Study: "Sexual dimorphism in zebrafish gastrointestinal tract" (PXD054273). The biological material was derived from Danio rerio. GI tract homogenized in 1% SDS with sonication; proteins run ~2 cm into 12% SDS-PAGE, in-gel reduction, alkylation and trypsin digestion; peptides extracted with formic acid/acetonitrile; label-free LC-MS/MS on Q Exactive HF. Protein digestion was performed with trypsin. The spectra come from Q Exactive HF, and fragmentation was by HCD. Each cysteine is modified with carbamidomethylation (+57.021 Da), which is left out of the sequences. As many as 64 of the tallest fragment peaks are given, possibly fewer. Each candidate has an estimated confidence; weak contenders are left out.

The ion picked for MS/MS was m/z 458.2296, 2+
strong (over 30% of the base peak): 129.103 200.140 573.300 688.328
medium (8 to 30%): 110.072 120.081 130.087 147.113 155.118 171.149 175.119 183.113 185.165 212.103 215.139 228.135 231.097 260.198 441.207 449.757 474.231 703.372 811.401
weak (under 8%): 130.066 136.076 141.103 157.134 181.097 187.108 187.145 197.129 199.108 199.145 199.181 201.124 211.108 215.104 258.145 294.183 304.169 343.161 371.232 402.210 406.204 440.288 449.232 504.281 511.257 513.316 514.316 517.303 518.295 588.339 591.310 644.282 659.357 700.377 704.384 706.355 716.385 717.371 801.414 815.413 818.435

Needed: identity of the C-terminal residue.
Residue: aspartate (D).

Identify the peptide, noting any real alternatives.
- NLDVSRPD (0.99)

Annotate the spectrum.
200.14 → a2
211.11 → b2-NH3
228.14 → b2
231.10 → y2
343.16 → b3
474.23 → y4
511.26 → b5-H2O
573.30 → y5
688.33 → y6
801.41 → y7